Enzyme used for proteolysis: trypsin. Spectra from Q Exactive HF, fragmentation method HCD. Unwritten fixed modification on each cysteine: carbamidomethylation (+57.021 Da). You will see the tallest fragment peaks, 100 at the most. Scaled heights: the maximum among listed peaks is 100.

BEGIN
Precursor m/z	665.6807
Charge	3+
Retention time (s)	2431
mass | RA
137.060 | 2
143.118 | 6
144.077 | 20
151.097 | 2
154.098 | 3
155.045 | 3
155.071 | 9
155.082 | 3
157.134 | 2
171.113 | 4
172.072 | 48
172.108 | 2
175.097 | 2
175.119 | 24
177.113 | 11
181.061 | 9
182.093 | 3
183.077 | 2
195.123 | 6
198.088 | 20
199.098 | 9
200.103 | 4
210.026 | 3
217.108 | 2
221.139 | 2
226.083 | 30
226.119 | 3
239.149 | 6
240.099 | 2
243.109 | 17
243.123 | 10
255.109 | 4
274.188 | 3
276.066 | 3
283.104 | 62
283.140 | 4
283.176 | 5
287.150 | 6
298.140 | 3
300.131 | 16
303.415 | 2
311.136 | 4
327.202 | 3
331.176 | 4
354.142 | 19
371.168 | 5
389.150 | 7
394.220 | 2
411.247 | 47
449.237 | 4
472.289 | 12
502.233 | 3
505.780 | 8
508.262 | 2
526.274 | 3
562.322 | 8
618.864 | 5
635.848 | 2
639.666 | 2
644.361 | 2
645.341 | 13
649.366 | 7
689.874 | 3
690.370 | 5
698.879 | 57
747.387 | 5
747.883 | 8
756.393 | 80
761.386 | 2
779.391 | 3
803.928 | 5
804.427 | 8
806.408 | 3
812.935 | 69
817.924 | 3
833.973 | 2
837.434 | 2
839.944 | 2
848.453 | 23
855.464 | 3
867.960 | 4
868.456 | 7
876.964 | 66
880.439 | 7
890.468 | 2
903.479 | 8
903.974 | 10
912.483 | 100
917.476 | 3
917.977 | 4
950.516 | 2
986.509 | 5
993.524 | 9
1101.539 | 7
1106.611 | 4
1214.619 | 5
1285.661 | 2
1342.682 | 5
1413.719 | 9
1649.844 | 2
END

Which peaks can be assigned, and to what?
175.12 y(1)
274.19 y(2)
411.25 y(3)
526.27 y(4)
449.24 y(7)^2
505.78 y(8)^2
562.32 y(9)^2
618.86 y(10)^2
698.88 y(11)^2
756.39 y(12)^2
812.94 y(13)^2
848.45 y(14)^2
876.96 y(15)^2
912.48 y(16)^2
172.07 b(1)
243.11 b(2)
300.13 b(3)
371.17 b(4)
394.22 y(3)-NH3
508.26 y(4)-H2O
779.39 y(6)-NH3
880.44 y(7)-NH3
993.52 y(8)-NH3
1106.61 y(9)-NH3
689.87 y(11)-H2O^2
690.37 y(11)-NH3^2
747.39 y(12)-H2O^2
747.88 y(12)-NH3^2
803.93 y(13)-H2O^2
804.43 y(13)-NH3^2
839.94 y(14)-NH3^2
867.96 y(15)-H2O^2
868.46 y(15)-NH3^2
903.48 y(16)-H2O^2
903.97 y(16)-NH3^2
226.08 b(2)-NH3
283.10 b(3)-NH3
354.14 b(4)-NH3
144.08 a(1)
200.10 AGA internal
276.07 DC internal
389.15 IDC internal
502.23 IDCL internal

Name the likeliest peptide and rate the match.
(+43.01)-QAGAIDCLILTNRDHVR, strong

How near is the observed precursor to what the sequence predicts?
Calculation gives m/z 665.6778, hence an error of +4.3 ppm.